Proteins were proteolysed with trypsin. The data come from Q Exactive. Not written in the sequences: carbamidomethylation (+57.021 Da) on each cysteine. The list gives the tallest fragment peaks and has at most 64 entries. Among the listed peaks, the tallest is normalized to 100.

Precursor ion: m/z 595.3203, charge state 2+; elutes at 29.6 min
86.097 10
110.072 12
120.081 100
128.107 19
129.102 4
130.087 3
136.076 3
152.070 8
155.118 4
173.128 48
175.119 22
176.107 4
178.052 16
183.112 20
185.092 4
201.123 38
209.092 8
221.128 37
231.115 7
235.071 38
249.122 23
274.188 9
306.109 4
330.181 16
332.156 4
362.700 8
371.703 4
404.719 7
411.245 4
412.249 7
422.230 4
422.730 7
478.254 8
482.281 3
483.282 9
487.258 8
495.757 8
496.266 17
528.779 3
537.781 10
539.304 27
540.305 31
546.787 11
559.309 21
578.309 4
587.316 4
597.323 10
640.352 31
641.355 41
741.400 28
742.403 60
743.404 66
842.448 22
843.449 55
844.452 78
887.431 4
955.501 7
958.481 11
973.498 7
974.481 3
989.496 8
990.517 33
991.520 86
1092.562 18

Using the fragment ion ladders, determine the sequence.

For precursor m/z 595.3203 and charge 2+: neutral mass 1188.626 Da.

y series from the C-terminal end, starting value H2O + H+ (19.018):
y1 175.119: +156.101 = R
y2 274.188: +99.069 = V
y3 411.245: +137.057 = H
y4 482.281: +71.036 = A
y5 539.304: +57.023 = G
y6 640.352: +101.048 = T
y7 741.400: +101.048 = T
y8 842.448: +101.048 = T
Intact peptide (MH+) less the final y ion: 347.19 = residues not identified by this step

Result: [gap 347.19]TTTGAHVR, incomplete where a mass is shown.

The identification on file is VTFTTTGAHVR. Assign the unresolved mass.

- VTF: calculated 347.185, observed 347.19
The peptide's calculated mass is 1188.625 Da.

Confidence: 0.99
Assignments: {"H immonium": 110.07, "F immonium": 120.08, "a2": 173.13, "y1": 175.12, "b2-H2O": 183.11, "b2": 201.12, "y2": 274.19, "b3-H2O": 330.18, "y3": 411.25, "y4": 482.28, "y5": 539.30, "y6": 640.35, "y7": 741.40, "y8": 842.45}